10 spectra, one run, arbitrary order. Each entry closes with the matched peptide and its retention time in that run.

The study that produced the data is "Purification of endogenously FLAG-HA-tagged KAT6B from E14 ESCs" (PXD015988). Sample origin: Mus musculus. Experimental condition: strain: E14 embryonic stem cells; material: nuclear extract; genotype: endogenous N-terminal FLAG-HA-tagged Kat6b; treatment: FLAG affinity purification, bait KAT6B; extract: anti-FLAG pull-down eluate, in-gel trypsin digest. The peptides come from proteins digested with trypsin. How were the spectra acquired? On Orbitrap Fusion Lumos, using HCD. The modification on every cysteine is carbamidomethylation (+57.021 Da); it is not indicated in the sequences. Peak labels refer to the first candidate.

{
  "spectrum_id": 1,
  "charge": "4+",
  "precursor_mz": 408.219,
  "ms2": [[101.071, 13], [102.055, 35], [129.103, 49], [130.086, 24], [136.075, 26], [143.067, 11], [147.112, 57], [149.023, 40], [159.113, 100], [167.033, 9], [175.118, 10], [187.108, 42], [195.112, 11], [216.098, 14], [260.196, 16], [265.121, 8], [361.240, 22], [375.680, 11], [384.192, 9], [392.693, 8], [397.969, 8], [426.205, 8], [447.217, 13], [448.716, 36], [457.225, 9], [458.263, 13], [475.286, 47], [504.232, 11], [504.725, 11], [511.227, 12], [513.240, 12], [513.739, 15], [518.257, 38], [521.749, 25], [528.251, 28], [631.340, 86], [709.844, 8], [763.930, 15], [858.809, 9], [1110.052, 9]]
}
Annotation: 147.112 is y_1; 260.196 is y_2; 361.240 is y_3; 475.286 is y_4; 528.251 is b_4; 457.225 is b_7++; 521.749 is b_8++; 129.103 is y_1-H2O; 130.086 is y_1-NH3; 458.263 is y_4-NH3; 511.227 is b_4-NH3; 384.192 is b_6-H2O++; 448.716 is b_7-NH3++; 101.071 is a_1; 102.055 is imm(E)
Peptide: QRNEKEQELNTLK
Probability correct: 0.99
Other contenders: none
Retention time: 33.2 min

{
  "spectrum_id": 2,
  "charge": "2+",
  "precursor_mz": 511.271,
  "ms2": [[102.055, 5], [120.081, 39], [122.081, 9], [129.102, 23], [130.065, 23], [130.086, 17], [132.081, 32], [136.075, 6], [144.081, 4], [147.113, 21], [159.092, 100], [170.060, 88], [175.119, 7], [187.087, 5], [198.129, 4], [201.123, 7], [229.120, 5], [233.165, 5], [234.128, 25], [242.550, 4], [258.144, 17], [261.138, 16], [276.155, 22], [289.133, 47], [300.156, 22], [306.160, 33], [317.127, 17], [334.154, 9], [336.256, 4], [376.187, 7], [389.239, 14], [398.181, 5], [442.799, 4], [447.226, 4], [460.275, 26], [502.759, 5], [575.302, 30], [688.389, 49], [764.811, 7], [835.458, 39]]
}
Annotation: 147.113 is y_1; 276.155 is y_2; 389.239 is y_3; 460.275 is y_4; 575.302 is y_5; 688.389 is y_6; 835.458 is y_7; 334.154 is b_2; 129.102 is y_1-H2O; 130.086 is y_1-NH3; 258.144 is y_2-H2O; 306.160 is a_2; 502.759 is prec-NH3++; 201.123 is int LD-CO; 229.120 is int LD; 300.156 is int LDA; 376.187 is int FLD; 447.226 is int FLDA; 102.055 is imm(E); 120.081 is imm(F); 159.092 is imm(W)
Peptide: WFLDALEK
Probability correct: 0.99
Other contenders: none
Retention time: 107.8 min

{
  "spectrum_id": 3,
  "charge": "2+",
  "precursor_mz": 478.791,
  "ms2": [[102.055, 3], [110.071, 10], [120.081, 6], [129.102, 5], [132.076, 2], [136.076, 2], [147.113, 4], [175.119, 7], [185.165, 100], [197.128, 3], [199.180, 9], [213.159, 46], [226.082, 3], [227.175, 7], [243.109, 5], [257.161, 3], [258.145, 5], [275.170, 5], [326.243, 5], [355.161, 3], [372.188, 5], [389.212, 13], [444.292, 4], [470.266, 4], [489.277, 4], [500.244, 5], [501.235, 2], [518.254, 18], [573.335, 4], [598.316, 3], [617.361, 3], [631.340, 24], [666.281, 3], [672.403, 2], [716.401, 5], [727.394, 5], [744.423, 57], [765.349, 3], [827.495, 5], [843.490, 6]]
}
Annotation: 147.113 is y_1; 275.170 is y_2; 389.212 is y_3; 518.254 is y_4; 631.340 is y_5; 744.423 is y_6; 843.490 is y_7; 213.159 is b_2; 326.243 is b_3; 129.102 is y_1-H2O; 257.161 is y_2-H2O; 258.145 is y_2-NH3; 372.188 is y_3-NH3; 500.244 is y_4-H2O; 727.394 is y_6-NH3; 185.165 is a_2; 199.180 is int LL-CO; 227.175 is int LL; 243.109 is int NQ; 102.055 is imm(E)
Peptide: LVLLENQK
Probability correct: 0.99
Other contenders: none
Retention time: 61.8 min

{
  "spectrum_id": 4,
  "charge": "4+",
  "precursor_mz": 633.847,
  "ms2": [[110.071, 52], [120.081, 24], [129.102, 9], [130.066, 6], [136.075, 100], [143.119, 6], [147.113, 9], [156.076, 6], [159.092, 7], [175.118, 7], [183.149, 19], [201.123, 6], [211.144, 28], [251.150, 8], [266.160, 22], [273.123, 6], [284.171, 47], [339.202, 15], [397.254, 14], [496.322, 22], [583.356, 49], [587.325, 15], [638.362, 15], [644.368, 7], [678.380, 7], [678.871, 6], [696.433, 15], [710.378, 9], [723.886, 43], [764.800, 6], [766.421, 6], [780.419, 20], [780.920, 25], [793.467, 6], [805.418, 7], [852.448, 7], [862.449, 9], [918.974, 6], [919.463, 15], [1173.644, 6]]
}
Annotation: 147.113 is y_1; 284.171 is y_2; 397.254 is y_3; 496.322 is y_4; 583.356 is y_5; 696.433 is y_6; 211.144 is b_2; 638.362 is b_5; 852.448 is b_7; 1173.644 is b_10; 587.325 is b_10++; 723.886 is b_12++; 780.419 is b_13++; 918.974 is b_15++; 129.102 is y_1-H2O; 266.160 is y_2-H2O; 793.467 is y_7-NH3; 183.149 is a_2; 201.123 is int LS; 251.150 is int HL; 339.202 is int PLQ; 110.071 is imm(H); 136.075 is imm(Y); 159.092 is imm(W); 780.920 is b_13++ 13C
Peptide: LPLQWVDIAHLCLYNLSVIHK
Probability correct: 0.99
Other contenders: none
Retention time: 127.6 min

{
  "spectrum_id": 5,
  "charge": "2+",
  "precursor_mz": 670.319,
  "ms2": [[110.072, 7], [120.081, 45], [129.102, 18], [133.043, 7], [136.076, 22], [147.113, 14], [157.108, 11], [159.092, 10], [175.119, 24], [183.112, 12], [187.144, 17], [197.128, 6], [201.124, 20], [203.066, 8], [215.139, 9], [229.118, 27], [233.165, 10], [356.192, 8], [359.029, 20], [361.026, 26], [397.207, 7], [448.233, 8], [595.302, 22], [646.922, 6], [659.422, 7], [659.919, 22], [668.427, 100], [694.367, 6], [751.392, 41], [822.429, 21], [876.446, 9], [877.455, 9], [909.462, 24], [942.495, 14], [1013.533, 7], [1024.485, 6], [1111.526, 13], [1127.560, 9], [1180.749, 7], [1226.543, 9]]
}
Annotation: 175.119 is y_1; 448.233 is y_3; 595.302 is y_4; 694.367 is y_5; 751.392 is y_6; 822.429 is y_7; 909.462 is y_8; 1024.485 is y_9; 1111.526 is y_10; 1226.543 is y_11; 229.118 is b_2; 157.108 is y_1-H2O; 201.124 is a_2; 120.081 is imm(F); 133.043 is imm(C(cam))
Peptide: LDSDSAGVFCIR
Probability correct: 0.99
Other contenders: none
Retention time: 85.4 min

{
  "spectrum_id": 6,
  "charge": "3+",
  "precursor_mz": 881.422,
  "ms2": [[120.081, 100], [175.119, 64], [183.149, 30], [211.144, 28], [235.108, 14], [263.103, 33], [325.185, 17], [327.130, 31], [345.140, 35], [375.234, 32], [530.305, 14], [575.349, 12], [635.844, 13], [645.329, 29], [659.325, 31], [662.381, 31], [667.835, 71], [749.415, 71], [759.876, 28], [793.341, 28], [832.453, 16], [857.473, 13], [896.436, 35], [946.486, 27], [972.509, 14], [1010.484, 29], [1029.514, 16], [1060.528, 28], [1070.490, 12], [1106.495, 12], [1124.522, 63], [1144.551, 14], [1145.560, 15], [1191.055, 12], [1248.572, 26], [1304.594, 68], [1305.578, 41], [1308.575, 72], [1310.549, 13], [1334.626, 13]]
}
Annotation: 175.119 is y_1; 375.234 is y_3; 575.349 is y_5; 662.381 is y_6; 749.415 is y_7; 896.436 is y_8; 1010.484 is y_9; 667.835 is y_12++; 263.103 is b_2; 793.341 is b_7; 1124.522 is b_10; 1308.575 is b_12; 759.876 is b_14++; 832.453 is y_8-CH4SO; 946.486 is y_9-CH4SO; 659.325 is y_12-NH3++; 1106.495 is b_10-H2O; 235.108 is a_2; 183.149 is int PL-CO; 211.144 is int PL; 325.185 is int PLN; 120.081 is imm(F)
Peptide: FDGSETRPFSPSPLNNM(ox)SSTVTVR
Probability correct: 0.99
Other contenders: none
Retention time: 79.9 min

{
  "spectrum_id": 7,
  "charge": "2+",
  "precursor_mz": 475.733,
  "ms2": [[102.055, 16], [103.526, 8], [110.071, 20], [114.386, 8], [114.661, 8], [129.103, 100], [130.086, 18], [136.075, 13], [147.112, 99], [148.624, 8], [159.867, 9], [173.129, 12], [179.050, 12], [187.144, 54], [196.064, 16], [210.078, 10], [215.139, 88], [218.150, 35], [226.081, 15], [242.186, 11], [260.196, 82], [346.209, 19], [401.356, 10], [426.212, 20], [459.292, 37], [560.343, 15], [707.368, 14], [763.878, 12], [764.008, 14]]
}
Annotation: 147.112 is y_1; 218.150 is y_2; 346.209 is y_3; 459.292 is y_4; 560.343 is y_5; 707.368 is y_6; 129.103 is y_1-H2O; 130.086 is y_1-NH3; 226.081 is b_2-H2O; 102.055 is a_1
Peptide: ENM(ox)TLQAK
Probability correct: 0.99
Other contenders: none
Retention time: 30.9 min

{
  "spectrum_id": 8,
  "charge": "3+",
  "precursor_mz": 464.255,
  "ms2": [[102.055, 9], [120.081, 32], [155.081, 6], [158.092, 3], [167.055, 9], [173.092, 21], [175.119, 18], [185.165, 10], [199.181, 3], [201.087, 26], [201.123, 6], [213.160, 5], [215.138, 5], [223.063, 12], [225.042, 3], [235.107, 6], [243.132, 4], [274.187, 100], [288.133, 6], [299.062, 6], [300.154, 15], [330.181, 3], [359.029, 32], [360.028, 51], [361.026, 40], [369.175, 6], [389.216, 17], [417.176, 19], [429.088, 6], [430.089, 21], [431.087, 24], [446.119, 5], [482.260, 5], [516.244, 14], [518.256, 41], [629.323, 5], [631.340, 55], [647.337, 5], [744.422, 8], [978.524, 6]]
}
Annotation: 175.119 is y_1; 274.187 is y_2; 389.216 is y_3; 518.256 is y_4; 631.340 is y_5; 744.422 is y_6; 978.524 is y_8; 201.087 is b_2; 300.154 is b_3; 647.337 is b_6; 158.092 is y_1-NH3; 482.260 is b_5-H2O; 629.323 is b_6-H2O; 173.092 is a_2; 185.165 is int VL-CO; 201.123 is int LS; 213.160 is int VL; 215.138 is int LE-CO; 235.107 is int SF; 243.132 is int LE; 102.055 is imm(E); 120.081 is imm(F)
Peptide: AEVLSFILEDVR
Probability correct: 0.99
Other contenders: none
Retention time: 122.6 min

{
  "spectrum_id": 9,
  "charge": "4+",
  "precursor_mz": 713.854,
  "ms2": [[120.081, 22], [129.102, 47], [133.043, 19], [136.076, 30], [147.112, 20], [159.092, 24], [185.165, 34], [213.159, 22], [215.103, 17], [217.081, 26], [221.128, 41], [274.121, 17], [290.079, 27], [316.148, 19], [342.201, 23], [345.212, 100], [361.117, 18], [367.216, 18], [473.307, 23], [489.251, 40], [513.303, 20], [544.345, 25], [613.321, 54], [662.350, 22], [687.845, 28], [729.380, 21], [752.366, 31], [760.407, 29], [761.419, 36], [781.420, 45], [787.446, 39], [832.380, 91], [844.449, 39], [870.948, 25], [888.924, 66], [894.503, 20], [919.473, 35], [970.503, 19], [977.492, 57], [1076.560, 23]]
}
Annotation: 147.112 is y_1; 345.212 is y_3; 473.307 is y_4; 544.345 is y_5; 787.446 is y_7; 687.845 is y_12++; 752.366 is y_13++; 832.380 is y_14++; 888.924 is y_15++; 662.350 is b_6; 761.419 is b_7; 977.492 is b_9; 489.251 is b_9++; 1076.560 is b_10; 129.102 is y_1-H2O; 844.449 is b_8-H2O; 221.128 is a_2; 185.165 is int VL-CO; 213.159 is int VL; 215.103 is int DV; 217.081 is int TD; 274.121 is int LC; 290.079 is int CE; 316.148 is int VTD; 361.117 is int CEA; 120.081 is imm(F); 133.043 is imm(C(cam)); 159.092 is imm(W)
Peptide: TFKDLGVTDVLCEACDQLGWAKPTK
Probability correct: 0.99
Other contenders: none
Retention time: 112.3 min

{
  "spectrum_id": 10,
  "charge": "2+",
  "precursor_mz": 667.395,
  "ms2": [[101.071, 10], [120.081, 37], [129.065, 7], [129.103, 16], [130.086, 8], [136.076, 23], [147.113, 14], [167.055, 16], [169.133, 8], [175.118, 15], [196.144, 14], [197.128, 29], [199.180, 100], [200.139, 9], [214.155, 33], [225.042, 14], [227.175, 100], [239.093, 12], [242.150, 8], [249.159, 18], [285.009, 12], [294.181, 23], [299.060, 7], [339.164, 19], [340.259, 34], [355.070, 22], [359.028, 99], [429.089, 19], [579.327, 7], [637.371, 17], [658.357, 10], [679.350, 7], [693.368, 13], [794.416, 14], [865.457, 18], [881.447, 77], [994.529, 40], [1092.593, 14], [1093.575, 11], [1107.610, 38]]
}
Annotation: 175.118 is y_1; 579.327 is y_5; 693.368 is y_6; 794.416 is y_7; 881.447 is y_8; 994.529 is y_9; 1107.610 is y_10; 227.175 is b_2; 340.259 is b_3; 199.180 is a_2; 120.081 is imm(F)
Peptide: LILISTNGSFIR
Probability correct: 0.99
Other contenders: none
Retention time: 101.0 min